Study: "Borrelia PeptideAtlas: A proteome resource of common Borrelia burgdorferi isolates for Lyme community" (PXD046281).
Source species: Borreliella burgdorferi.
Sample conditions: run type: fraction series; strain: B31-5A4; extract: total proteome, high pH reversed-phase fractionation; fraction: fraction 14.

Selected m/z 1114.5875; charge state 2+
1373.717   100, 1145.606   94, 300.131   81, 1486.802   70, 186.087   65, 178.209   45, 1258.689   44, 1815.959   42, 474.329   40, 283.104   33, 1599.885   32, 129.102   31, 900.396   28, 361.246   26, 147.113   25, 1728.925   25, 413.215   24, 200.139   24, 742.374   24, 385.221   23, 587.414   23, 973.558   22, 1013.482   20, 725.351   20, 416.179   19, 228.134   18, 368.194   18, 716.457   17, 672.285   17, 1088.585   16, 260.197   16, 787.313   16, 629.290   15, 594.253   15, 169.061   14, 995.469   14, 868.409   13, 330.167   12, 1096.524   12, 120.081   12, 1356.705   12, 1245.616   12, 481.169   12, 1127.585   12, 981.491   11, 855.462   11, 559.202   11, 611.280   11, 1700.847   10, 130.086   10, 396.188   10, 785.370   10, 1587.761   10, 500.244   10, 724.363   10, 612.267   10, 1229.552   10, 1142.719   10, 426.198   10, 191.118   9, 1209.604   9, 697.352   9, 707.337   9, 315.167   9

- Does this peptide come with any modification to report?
  Yes: deamidation on N9.

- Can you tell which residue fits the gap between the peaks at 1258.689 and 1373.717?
  The residue matching the gap of 115.028 is asparagine (N) with deamidation, residue mass 115.027.

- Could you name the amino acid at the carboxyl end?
  K, that is, lysine.

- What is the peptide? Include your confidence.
  GQNISELIN(deam)LGDQEEILTIK
Estimated confidence: very strong

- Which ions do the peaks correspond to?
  {"y12": 1373.717, "y10": 1145.606, "b3": 300.131, "y13": 1486.802, "b2": 186.087, "y11": 1258.689, "y16": 1815.959, "y4": 474.329, "b3-NH3": 283.104, "y14": 1599.885, "y1-H2O": 129.102, "y3": 361.246, "y1": 147.113, "y15": 1728.925, "b4": 413.215, "int NI-CO": 200.139, "b7": 742.374, "a4": 385.221, "y5": 587.414, "y8": 973.558, "b7-NH3": 725.351, "int NI": 228.134, "y6": 716.457, "y9": 1088.585, "y2": 260.197, "b6": 629.290, "b2-NH3": 169.061, "int ISE": 330.167, "y10-H2O": 1127.585, "b8": 855.462, "b6-H2O": 611.280, "y1-NH3": 130.086, "b4-NH3": 396.188, "b5": 500.244, "b7-H2O": 724.363, "b6-NH3": 612.267, "int NIS": 315.167}

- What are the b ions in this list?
  b2, b3, b4, b5, b6, b7 and b8.

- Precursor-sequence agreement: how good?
  That is an error of +0.9 ppm, since the calculated m/z is 1114.5865.

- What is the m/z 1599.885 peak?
  The peak at m/z 1599.885 belongs to y14, i.e. the last 14 residues (LINLGDQEEILTIK), charge 1+.